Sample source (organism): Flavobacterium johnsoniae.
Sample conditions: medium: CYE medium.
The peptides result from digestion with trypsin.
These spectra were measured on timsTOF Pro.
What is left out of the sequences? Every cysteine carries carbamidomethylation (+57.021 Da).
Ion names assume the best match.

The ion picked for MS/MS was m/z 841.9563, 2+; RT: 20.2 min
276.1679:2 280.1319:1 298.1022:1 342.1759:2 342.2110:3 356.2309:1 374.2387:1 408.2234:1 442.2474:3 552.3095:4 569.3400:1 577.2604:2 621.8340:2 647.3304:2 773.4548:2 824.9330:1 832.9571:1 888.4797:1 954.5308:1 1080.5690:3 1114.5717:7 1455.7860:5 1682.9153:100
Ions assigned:
| m/z | ion |
|---|---|
| 374.2387 | y4 |
| 773.4548 | y8 |
| 888.4797 | y9 +N[Deamidated] |
| 1114.5717 | y11 +PE |
| 621.8340 | y12(2+) +K |
| 1455.7860 | y14 +NV |
| 342.1759 | b3 +VQN |
| 569.3400 | b5 +VK |
| 1080.5690 | b10 |
| 356.2309 | y4-18 |
| 552.3095 | b5-17 |
| 832.9571 | p-18(2+) |
| 1682.9153 | p |
Ranked matches:
#1 VQNVKPEN[Deamidated]AVQTVGAK (98%)
Mods: deamidation on N8; Monoisotopic mass: 1681.8999 Da; Precursor mass error: -1.1 ppm; Share of listed intensity explained: 89%; Cleavages seen: 8 of 15; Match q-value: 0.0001; Organism: Flavobacterium johnsoniae